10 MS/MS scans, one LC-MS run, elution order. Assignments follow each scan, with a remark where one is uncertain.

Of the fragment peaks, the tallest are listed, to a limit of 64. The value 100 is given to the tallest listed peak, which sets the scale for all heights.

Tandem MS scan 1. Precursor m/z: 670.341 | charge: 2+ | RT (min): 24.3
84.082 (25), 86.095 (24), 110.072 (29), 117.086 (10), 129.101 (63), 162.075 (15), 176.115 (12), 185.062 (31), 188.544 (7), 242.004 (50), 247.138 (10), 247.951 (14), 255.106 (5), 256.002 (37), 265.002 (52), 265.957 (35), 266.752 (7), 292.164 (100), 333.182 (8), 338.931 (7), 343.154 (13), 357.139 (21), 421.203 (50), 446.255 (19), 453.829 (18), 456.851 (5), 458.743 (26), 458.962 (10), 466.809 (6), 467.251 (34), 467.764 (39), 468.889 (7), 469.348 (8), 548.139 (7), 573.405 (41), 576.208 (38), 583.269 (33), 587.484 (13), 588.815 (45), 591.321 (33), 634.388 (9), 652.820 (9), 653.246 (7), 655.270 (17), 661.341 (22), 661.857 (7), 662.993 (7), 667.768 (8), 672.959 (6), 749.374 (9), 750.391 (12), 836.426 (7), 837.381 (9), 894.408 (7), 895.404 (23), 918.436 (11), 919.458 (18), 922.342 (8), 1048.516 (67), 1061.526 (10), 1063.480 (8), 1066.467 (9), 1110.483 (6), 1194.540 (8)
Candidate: YKEGLTSDEGIK
Chance of being right: 0.90
Other candidates: nothing close
Modified residues: none
Calculated monoisotopic mass: 1338.6667 Da
Bonds covered: 5 of 11
Protein match: Proteasome subunit beta (L484_017699, W9SWZ3)
Neutral mass: 1338.667 Da
Residues whose order the peaks leave open: G4-L5, T6-D8, E9-K12
Annotation: imm. K-NH3 84.082; imm. L/I 86.095; y1-H2O 129.101; b2 292.164; b3 421.203; y4 446.255; y11 2+ 588.815; b5 591.321; precursor-H2O 2+ 661.341; y7 749.374; b8 894.408; y9 919.458; y10 1048.516

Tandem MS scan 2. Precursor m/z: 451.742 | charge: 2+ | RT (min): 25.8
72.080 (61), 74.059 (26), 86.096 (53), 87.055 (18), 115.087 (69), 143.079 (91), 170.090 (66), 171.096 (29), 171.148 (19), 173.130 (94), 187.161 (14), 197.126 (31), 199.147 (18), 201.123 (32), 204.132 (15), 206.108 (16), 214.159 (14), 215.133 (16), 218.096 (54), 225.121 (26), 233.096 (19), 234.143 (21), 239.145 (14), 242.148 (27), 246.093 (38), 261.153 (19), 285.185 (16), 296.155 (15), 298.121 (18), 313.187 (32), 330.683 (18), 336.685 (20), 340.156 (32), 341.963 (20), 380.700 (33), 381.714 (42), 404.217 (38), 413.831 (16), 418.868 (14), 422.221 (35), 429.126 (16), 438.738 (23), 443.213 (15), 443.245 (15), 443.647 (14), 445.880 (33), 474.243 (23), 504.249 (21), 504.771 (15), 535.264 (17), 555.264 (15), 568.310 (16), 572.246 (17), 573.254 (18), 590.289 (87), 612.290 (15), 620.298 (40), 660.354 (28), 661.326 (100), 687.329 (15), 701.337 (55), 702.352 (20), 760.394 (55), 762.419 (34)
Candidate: not identified
Neutral mass: 901.469 Da

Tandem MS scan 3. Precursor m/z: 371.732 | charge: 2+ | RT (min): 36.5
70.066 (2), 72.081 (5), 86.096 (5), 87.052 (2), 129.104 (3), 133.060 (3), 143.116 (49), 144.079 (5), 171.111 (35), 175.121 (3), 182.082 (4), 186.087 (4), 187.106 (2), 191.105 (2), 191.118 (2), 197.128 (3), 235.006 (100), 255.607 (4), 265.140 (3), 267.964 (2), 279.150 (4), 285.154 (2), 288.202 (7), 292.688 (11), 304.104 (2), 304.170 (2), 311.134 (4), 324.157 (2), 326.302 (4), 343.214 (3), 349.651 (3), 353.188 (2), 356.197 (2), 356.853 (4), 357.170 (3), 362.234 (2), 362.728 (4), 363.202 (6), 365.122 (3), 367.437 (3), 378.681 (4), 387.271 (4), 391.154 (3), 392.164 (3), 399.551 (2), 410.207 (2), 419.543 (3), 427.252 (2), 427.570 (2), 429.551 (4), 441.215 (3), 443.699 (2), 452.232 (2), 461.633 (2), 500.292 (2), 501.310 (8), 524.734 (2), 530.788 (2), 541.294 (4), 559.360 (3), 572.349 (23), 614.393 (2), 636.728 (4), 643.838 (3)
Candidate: VAANLVR
Chance of being right: 0.50
Other candidates: GIANVLR, probability 0.10
Another sequence also explains some of the peaks.
Neutral mass: 741.449 Da
Annotation (top candidate): imm. V 72.081; imm. L/I 86.096; a2 143.116; b2 171.111; y1 175.121; b4 356.197; precursor-H2O 2+ 362.728; y3 387.271; y4 501.310; y5 572.349

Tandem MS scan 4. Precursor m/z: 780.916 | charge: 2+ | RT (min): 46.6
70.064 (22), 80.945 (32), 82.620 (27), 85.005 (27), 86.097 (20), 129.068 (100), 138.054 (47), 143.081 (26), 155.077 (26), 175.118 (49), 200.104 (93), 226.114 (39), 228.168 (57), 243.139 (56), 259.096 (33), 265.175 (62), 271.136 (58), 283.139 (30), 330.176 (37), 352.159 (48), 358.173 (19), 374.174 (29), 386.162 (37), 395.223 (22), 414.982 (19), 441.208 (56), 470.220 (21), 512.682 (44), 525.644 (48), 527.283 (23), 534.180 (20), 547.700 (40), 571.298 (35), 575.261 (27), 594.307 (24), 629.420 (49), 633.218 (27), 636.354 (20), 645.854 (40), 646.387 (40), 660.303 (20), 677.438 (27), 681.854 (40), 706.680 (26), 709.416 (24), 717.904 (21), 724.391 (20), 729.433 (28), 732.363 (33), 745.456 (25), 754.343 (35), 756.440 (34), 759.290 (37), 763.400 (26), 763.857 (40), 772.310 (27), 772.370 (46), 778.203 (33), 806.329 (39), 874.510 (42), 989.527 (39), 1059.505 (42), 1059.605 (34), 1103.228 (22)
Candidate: GAAASTIDEVKETIR
Chance of being right: 0.99
Other candidates: nothing close
Modified residues: none
Calculated monoisotopic mass: 1559.8155 Da
Bonds covered: 9 of 14
Protein match: Succinate--CoA ligase [ADP-forming] subunit beta, mitochondrial (L484_005931, W9R0G6)
Neutral mass: 1559.817 Da
Residues whose order the peaks leave open: G1-A2, T6-I7, K11-I14
Annotation: imm. L/I 86.097; b2 129.068; y1 175.118; b3 200.104; b4 271.136; a5 330.176; b5 358.173; b6-H2O 441.208; y11 2+ 645.854; y5 646.387; y6 745.456; y7 874.510; y8 989.527

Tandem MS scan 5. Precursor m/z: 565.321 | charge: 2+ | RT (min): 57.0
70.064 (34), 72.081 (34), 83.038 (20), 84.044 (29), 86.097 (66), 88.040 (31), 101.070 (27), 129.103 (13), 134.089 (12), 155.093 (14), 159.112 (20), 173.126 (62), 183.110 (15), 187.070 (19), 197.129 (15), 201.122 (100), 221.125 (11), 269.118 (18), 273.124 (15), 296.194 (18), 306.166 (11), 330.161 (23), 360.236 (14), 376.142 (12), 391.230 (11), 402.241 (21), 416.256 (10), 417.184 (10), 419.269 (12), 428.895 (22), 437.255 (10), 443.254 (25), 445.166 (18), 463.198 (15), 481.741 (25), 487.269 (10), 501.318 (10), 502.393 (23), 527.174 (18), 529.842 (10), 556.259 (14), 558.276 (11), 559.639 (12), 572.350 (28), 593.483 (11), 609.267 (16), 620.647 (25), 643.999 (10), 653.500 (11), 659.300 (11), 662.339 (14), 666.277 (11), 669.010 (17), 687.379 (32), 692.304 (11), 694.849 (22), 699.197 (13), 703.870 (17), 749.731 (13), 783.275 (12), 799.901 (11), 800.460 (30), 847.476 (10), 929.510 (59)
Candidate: not identified
Neutral mass: 1128.627 Da

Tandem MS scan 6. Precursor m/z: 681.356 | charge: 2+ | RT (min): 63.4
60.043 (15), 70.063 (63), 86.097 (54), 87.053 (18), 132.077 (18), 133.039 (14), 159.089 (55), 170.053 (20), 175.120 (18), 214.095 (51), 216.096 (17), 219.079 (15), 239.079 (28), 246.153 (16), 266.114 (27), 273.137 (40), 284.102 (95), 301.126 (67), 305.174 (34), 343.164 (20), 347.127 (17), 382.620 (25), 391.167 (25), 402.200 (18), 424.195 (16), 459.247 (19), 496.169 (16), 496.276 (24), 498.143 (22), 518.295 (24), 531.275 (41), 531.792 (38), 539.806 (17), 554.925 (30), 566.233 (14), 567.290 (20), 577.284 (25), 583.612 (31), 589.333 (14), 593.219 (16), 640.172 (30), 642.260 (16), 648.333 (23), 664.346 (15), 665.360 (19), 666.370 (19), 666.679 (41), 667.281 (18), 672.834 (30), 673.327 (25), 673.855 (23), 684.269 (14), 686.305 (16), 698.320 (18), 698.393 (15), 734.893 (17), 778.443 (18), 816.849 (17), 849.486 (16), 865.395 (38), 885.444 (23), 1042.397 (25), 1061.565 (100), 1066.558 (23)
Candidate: unidentified
Neutral mass: 1360.697 Da

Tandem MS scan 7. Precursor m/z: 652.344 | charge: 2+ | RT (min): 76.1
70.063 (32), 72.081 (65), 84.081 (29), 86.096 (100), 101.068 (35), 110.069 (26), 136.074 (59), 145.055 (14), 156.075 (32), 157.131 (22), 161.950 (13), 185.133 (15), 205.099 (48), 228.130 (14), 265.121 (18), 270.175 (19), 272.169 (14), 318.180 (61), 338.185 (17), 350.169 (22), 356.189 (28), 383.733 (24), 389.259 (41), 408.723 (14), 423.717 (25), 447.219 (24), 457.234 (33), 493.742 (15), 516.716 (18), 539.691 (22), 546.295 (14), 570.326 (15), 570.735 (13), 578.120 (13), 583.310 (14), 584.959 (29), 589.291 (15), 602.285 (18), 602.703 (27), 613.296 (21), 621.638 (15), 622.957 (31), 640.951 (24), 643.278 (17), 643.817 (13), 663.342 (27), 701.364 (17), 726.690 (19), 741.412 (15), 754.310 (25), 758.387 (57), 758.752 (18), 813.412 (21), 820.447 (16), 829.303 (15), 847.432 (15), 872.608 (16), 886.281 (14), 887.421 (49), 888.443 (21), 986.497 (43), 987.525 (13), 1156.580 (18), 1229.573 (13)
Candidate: unassigned
Neutral mass: 1302.673 Da

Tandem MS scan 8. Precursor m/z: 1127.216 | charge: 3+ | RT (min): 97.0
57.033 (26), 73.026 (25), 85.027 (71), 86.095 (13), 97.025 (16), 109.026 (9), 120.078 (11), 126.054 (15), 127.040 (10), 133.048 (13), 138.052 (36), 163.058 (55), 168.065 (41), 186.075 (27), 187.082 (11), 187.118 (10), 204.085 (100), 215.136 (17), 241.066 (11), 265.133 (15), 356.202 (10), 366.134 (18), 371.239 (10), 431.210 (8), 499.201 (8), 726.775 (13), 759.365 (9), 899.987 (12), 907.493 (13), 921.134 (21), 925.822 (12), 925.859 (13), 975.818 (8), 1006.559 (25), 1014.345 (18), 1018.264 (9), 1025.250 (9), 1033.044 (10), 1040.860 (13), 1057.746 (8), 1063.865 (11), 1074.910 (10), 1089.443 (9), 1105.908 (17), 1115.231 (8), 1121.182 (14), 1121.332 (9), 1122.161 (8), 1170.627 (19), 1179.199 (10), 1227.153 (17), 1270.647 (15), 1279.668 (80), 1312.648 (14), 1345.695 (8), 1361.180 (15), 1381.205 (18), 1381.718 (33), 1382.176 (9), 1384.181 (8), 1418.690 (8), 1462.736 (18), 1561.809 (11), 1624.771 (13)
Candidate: no peptide assigned
Neutral mass: 3378.626 Da

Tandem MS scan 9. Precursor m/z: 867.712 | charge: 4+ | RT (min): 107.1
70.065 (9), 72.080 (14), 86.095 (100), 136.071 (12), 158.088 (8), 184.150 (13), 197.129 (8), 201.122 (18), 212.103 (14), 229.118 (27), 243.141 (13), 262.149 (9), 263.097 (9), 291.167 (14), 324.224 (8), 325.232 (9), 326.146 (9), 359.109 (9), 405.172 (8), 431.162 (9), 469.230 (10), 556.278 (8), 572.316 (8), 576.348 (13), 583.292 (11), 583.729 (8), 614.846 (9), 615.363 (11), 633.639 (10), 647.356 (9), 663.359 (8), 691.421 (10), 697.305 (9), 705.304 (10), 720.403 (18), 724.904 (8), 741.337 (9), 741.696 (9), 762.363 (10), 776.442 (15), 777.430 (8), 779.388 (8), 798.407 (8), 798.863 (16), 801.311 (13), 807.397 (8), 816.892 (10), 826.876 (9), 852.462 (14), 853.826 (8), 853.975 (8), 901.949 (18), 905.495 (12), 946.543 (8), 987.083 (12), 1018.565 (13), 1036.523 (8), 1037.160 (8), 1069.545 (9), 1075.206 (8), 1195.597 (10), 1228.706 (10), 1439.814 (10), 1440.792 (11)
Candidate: no confident match
Neutral mass: 3466.819 Da

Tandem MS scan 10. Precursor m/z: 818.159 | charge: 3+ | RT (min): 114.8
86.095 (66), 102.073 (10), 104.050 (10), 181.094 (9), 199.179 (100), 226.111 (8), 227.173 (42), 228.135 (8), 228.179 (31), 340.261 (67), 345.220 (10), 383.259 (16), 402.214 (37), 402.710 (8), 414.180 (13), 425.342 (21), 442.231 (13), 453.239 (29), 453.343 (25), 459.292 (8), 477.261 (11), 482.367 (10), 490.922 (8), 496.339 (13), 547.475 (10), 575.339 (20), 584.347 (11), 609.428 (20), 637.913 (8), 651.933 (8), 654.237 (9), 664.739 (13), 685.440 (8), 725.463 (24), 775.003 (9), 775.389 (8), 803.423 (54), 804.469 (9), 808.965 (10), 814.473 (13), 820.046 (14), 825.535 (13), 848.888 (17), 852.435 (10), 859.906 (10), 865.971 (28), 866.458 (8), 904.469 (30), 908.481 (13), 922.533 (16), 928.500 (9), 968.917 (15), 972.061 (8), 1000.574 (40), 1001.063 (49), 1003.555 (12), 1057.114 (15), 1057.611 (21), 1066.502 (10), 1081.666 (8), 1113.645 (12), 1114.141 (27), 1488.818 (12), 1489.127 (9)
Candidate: LILLGVINKPLQFVTPMVMLGR
Chance of being right: 0.99
Other candidates: nothing close
Modified residues: none
Calculated monoisotopic mass: 2451.4474 Da
Bonds covered: 14 of 21
Protein match: Cinnamyl alcohol dehydrogenase (CAD1, A0A679C7U4)
Neutral mass: 2451.455 Da
Residues whose order the peaks leave open: P10-Q12, P16-M17, V18-M19, L20-R22
Annotation: imm. L/I 86.095; imm. M 104.050; a2 199.179; b2 227.173; int(IN) 228.135; b3 340.261; y3 345.220; y7 2+ 402.214; b4 453.343; y5 575.339; b6 609.428; b12 2+ 651.933; b13 2+ 725.463; b14 2+ 775.003; y7 803.423; y14 2+ 808.965; b15 2+ 825.535; y15 2+ 865.971; y8 904.469; y16 2+ 922.533; y17 2+ 972.061; y18 2+ 1000.574; y9 1003.555; y19 2+ 1057.114; y19 2+ iso1 1057.611; y20 2+ 1113.645; y20 2+ iso1 1114.141; y13 1488.818

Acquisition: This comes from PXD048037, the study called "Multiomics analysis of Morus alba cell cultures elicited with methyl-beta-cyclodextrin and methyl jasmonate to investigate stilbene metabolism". The biological source of the sample is Morus alba. Sample conditions: material: suspension culture cells; extract: total protein, phenol extraction, tryptic digest; time: 24 h. The protease used was trypsin. The peptide ions were fragmented by CID; the mass spectrometer was 6550 iFunnel Q-TOF LC/MS.